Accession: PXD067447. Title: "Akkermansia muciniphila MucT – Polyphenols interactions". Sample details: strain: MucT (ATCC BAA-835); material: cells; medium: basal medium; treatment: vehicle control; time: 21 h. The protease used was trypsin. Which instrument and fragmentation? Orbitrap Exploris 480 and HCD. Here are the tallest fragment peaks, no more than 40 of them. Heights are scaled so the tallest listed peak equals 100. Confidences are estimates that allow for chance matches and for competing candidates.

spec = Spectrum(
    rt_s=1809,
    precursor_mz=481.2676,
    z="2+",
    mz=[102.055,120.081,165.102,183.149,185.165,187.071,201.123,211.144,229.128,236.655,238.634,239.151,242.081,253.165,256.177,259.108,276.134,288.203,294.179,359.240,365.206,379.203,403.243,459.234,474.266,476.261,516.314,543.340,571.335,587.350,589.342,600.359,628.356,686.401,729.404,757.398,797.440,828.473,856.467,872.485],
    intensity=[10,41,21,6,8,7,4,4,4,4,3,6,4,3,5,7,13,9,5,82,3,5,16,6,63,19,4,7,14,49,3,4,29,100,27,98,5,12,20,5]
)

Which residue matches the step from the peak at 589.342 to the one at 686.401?
The gap is 97.059, which matches proline (P), residue mass 97.053.

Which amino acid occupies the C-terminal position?
Arginine, written R.

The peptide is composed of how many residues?
Residues: 8.

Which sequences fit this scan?
1) FQPLPGFR: near certain, 99%

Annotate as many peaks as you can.
379.203 [y3], 476.261 [y4], 238.634 [y4^2+], 589.342 [y5], 686.401 [y6], 276.134 [b2], 459.234 [y4-17], 797.440 [y7-17], 259.108 [b2-17], 120.081 [immonium F]
Probably co-isolated: VRFPAGEVIDIRA (3+), giving 256.177 [b2], 359.240 [y3], 403.243 [b3], 474.266 [y4], 571.335 [b5], 587.350 [y5], 628.356 [b6], 757.398 [b7], 856.467 [b8], 872.485 [y8]